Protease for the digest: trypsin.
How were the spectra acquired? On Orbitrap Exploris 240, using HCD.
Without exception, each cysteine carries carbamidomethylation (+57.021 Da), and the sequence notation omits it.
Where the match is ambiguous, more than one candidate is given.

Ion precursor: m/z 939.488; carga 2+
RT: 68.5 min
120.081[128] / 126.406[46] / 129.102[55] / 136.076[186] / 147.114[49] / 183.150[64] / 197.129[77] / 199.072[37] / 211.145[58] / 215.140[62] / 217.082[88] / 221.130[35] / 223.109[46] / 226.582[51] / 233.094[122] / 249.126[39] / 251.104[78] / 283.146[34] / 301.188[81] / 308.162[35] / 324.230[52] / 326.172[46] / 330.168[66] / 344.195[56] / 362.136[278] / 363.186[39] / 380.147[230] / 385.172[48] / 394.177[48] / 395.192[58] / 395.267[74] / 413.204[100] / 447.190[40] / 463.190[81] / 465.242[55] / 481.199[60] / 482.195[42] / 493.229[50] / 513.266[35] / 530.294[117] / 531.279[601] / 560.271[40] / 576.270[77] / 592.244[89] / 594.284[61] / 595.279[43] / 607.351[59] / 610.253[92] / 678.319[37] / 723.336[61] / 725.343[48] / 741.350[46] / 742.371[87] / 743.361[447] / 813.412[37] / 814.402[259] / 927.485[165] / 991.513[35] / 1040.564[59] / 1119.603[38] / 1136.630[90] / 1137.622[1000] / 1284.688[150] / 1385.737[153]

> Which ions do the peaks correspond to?
147.114 = y1, 363.186 = y3, 531.279 = y5, 743.361 = y7, 814.402 = y8, 927.485 = y9, 1040.564 = y10, 1137.622 = y11, 1284.688 = y12, 1385.737 = y13, 251.104 = b2, 380.147 = b3, 493.229 = b4, 594.284 = b5, 741.350 = b6, 129.102 = y1-H2O, 513.266 = y5-H2O, 725.343 = y7-H2O, 1119.603 = y11-H2O, 233.094 = b2-H2O, 362.136 = b3-H2O, 576.270 = b5-H2O, 723.336 = b6-H2O, 223.109 = a2, 183.150 = internal-PI-CO, 197.129 = internal-IT-H2O, 199.072 = internal-SE-H2O, 211.145 = internal-PI, 215.140 = internal-IT, 217.082 = internal-SE, 221.130 = internal-TF-CO, 249.126 = internal-TF, 324.230 = internal-PIL, 330.168 = internal-SEI, 385.172 = internal-DPAT, 395.267 = internal-PILA, 607.351 = internal-PILAPD, 120.081 = imm. F, 136.076 = imm. Y

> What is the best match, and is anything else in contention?
YSEITFPILAPDPATN[+0.9840]K (prob. 95%)